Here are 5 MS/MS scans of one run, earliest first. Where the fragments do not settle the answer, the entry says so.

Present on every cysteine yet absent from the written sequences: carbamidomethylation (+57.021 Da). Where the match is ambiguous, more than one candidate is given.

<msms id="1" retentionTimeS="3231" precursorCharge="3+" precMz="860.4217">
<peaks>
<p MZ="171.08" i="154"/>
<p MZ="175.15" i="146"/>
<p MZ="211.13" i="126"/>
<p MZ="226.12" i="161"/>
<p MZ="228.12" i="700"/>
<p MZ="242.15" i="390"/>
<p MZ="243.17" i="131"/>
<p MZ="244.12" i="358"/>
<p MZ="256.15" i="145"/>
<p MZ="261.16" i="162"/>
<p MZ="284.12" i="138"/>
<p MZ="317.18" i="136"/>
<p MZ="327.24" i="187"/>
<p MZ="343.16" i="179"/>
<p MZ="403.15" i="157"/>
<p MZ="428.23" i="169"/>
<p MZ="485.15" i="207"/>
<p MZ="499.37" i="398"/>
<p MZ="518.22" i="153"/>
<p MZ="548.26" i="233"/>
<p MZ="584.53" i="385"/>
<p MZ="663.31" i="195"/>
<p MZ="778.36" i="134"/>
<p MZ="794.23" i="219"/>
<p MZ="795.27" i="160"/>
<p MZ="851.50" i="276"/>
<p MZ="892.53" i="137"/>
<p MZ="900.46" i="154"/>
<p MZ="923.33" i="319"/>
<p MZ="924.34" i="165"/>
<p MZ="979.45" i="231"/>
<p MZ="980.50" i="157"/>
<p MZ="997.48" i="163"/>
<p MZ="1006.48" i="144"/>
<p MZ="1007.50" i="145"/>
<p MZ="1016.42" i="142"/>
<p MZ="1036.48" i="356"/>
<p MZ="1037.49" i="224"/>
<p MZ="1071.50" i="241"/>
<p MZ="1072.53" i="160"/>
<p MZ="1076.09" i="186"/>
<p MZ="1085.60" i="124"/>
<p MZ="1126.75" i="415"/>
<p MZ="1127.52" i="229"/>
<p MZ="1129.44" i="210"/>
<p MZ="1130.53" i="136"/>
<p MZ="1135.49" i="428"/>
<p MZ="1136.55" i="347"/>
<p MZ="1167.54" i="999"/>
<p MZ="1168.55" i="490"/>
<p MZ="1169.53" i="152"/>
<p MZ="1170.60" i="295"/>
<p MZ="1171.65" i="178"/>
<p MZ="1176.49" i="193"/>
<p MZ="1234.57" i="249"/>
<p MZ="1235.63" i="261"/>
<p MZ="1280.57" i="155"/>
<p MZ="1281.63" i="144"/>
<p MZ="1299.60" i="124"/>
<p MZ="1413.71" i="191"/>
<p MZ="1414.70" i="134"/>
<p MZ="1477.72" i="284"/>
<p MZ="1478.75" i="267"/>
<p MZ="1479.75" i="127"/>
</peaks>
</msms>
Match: LNVTEQ(+0.98)EKIDKLMIEMDGTENK
Certainty: uncertain, 55%
Next best: LNVTEQEKIDKLMIEMDGTENK with an M+1 precursor (outside chance, 20%)
The 1 Da shift has two readings: isotope or deamidation.
Observed mass: 2578.243 Da
Fragment matches, assuming the first:
211.13 b2-NH3
228.12 b2
244.12 y2-NH3
261.16 y2
327.24 b3
428.23 b4
548.26 y5
584.53 y10++
663.31 y6
794.23 y7
923.33 y8
924.34 y8 isotope
1007.50 b17-H2O++
1016.42 b17++
1036.48 y9
1037.49 y9 isotope
1126.75 y19++
1167.54 y10
1168.55 y10 isotope
1176.49 y20++
1280.57 y11
1281.63 y11 isotope
1299.60 b11

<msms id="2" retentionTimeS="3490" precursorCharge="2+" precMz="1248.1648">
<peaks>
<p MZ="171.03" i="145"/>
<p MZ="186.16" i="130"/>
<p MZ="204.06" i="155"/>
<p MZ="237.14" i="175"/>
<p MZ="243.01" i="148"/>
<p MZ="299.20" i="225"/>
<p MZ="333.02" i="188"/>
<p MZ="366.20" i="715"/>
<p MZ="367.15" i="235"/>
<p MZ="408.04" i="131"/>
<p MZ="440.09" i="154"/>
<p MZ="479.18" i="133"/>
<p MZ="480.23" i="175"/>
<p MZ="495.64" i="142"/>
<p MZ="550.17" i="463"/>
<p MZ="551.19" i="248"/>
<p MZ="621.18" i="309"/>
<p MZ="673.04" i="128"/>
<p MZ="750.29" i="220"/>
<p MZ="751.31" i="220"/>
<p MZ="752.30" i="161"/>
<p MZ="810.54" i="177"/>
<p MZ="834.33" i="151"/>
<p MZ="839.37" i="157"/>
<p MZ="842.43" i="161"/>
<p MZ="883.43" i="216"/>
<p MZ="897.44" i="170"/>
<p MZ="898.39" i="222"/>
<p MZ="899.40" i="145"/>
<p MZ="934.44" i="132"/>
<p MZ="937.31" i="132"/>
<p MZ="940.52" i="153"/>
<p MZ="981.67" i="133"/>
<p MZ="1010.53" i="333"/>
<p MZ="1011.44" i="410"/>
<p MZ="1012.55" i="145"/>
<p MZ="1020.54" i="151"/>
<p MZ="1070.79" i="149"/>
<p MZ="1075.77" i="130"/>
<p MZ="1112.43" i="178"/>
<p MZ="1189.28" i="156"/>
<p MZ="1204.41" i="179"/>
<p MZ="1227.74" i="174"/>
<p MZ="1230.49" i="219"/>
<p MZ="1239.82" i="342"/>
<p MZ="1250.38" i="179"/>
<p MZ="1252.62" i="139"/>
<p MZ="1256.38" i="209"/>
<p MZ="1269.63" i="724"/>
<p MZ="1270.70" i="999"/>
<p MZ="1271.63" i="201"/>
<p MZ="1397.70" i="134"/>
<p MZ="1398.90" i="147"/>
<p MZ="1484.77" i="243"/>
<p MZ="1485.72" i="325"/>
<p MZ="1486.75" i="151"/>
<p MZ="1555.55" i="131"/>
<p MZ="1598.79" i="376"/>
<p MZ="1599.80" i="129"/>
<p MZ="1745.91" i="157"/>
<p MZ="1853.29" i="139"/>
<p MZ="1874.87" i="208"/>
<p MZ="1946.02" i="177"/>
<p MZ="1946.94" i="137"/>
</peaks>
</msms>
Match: VHELAAEFISKPQNLEILEGEK with an M+1 precursor
Certainty: probable, 85%
Modified residues: none
Elemental formula: C112H180N28O36
Monoisotopic mass: 2493.3115 Da
Protein: Titin (TTN, Q8WZ42)
Observed mass: 2494.315 Da (M+1 peak)
Fragment matches:
237.14 b2
333.02 y3
366.20 b3
367.15 b3 isotope
479.18 b4
550.17 b5
621.18 b6
750.29 b7
839.37 b15++
897.44 b8
1010.53 b9
1189.28 y21-H2O++
1252.62 y11-NH3
1269.63 y11
1397.70 y12
1484.77 y13

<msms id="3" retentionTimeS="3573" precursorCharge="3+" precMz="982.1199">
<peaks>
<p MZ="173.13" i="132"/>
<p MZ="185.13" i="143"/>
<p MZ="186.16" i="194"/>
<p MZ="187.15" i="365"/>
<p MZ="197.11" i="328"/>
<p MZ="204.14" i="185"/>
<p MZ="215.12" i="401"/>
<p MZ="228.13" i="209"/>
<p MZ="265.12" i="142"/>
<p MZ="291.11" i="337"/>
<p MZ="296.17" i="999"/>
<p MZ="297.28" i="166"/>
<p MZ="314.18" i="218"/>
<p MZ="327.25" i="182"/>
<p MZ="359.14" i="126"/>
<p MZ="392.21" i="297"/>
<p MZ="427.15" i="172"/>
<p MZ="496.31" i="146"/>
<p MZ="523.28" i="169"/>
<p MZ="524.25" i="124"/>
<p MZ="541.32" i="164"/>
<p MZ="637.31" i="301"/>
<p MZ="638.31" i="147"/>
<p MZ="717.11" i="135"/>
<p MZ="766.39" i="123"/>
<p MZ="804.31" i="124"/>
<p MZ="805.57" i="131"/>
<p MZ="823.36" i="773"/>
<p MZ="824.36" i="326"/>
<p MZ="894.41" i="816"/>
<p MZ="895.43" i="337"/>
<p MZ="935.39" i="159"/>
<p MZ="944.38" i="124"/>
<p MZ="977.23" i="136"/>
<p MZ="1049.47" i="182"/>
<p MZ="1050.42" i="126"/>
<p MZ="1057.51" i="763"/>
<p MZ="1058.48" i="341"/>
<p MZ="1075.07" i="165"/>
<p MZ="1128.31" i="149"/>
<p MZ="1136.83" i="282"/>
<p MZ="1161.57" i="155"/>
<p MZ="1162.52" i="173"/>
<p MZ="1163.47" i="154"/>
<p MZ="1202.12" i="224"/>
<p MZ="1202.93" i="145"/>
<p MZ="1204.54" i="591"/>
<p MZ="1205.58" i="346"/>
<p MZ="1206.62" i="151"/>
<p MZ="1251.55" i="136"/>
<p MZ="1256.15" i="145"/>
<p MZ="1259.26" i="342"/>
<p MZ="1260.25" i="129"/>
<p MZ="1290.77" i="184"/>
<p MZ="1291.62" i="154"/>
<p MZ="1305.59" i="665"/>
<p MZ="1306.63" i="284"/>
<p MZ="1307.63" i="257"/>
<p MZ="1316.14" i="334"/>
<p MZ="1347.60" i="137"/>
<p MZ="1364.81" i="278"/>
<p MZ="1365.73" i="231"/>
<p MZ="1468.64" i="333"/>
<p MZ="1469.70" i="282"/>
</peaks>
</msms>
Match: LTVLN(+0.98)MMKDDEGKYTFYAGENMTSGK
Certainty: uncertain, 50%
Observed mass: 2943.338 Da
Fragment matches:
186.16 y2-H2O
187.15 a2
204.14 y2
215.12 b2
291.11 y3
296.17 b3-H2O
314.18 b3
392.21 y4
427.15 b4
523.28 y5
637.31 y6
638.31 y6 isotope
766.39 y7
804.31 b7
823.36 y8
824.36 y8 isotope
894.41 y9
895.43 y9 isotope
1057.51 y10
1058.48 y10 isotope
1136.83 y20++
1162.52 b10
1163.47 b10 isotope
1202.12 y21++
1204.54 y11
1205.58 y11 isotope
1259.26 y22++
1305.59 y12
1306.63 y12 isotope
1316.14 y23++
1468.64 y13
1469.70 y13 isotope

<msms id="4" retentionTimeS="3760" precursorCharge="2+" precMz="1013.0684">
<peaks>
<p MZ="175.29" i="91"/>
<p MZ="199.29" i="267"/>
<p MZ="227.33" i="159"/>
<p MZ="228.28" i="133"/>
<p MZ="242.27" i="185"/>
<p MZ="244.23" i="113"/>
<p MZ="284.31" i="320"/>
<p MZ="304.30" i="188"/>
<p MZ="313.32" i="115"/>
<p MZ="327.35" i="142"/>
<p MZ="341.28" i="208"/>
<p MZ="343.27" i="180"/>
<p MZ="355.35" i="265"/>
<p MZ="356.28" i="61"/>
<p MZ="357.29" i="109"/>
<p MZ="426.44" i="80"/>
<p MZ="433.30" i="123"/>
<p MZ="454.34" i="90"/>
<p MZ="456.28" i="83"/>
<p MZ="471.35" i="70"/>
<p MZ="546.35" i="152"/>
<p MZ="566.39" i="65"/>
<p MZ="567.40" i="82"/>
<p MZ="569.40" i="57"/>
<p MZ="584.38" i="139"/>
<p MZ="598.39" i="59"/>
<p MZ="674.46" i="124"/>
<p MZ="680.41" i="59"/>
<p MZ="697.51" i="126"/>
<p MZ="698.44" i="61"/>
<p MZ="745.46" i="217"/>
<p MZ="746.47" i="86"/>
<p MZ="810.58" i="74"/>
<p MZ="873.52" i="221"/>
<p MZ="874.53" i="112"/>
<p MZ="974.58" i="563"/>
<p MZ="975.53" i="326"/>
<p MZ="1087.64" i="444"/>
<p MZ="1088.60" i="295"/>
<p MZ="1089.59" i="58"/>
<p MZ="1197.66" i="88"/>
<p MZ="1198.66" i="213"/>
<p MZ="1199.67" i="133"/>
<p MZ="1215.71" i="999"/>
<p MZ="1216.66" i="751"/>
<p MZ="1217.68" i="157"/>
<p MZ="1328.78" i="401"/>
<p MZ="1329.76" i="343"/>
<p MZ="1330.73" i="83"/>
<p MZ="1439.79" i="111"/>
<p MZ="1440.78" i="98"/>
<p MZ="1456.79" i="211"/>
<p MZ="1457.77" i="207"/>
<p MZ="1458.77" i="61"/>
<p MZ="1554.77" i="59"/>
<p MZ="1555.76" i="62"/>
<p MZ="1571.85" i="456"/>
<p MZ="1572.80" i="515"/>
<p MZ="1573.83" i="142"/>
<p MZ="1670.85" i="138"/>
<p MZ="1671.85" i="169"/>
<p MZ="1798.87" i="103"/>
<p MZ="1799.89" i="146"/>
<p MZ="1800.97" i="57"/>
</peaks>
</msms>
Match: AFHPTYEEKLKLVALHK with an M+1 precursor
Certainty: uncertain, 45%
Next best: TLQLQLEQVRAGEVLDGR (outside chance, 10%)
The evidence is split between these peptides.
Observed mass: 2024.122 Da (M+1 peak)
Fragment matches, assuming the first:
284.31 y2
567.40 y5
680.41 y6
1198.66 b10-H2O
1439.79 b12-H2O
1554.77 y13-NH3
1555.76 y13-NH3 isotope
1571.85 y13
1572.80 y13 isotope

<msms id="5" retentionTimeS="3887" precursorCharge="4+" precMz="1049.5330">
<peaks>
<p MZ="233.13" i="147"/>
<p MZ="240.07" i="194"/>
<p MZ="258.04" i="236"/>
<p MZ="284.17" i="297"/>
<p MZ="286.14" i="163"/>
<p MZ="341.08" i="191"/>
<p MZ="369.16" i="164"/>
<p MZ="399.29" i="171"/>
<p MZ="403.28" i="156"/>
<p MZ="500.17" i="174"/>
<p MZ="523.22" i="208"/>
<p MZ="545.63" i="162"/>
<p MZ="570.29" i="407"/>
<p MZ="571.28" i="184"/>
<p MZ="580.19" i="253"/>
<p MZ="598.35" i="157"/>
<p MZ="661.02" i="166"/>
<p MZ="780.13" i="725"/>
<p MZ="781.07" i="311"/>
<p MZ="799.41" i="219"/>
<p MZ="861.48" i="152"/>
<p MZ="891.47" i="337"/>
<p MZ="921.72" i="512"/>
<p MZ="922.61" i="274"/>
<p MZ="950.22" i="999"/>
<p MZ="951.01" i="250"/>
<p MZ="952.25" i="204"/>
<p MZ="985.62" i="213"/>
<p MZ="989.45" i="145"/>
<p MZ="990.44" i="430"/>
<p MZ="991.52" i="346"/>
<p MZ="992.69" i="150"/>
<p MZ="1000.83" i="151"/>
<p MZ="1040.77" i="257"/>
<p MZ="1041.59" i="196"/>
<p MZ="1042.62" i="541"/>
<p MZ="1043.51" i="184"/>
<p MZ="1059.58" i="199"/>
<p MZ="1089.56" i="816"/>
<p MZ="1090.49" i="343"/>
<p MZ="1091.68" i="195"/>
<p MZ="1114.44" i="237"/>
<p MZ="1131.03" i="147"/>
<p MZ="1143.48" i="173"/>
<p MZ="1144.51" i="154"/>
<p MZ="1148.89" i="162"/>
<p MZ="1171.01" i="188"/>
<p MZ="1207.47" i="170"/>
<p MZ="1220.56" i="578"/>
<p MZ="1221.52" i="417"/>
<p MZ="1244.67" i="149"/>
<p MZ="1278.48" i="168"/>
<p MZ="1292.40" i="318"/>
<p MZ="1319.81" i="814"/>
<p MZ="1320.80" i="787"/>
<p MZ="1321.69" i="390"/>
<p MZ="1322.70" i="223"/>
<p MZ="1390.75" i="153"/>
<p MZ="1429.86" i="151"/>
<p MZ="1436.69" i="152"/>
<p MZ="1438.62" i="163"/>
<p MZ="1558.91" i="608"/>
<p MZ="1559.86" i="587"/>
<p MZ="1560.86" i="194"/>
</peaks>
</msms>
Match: RFVESRDVVMTDTSLTEEQ(+0.98)AGPGEPAAPYFITKPVVQK with an M+1 precursor
Certainty: favoured, 75%
Next best: RFVESRDVVMTDTSLTEEQAGPGEPAAPYFITKPVVQK with an M+2 precursor (outside chance, 10%)
The 1 Da shift has two readings: isotope or deamidation.
Protein: Titin (TTN, Q8WZ42)
Observed mass: 4194.103 Da (M+1 peak)
Fragment matches, assuming the first:
286.14 b2-H2O or y5++
403.28 b3
570.29 y5
571.28 y5 isotope
661.02 b11++
780.13 y14++
799.41 y7
921.72 y17++
950.22 y18++
985.62 y19++
989.45 b8
1059.58 y9
1114.44 y21++
1148.89 b20++
1319.81 y11
1320.80 y11 isotope
1390.75 y12
1438.62 b27++
1558.91 y14
1559.86 y14 isotope

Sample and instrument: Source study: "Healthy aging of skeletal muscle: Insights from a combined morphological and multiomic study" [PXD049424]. Sample source (organism): Homo sapiens. Sample conditions: material: skeletal muscle biopsy; clinical group: healthy (no neuromuscular disorder); extract: whole tissue protein lysate, tryptic digest. Digestion of the proteins employed trypsin. Run on Orbitrap Fusion Lumos, fragmented with HCD. Fragment masses are of low resolution, good to about 0.5 m/z.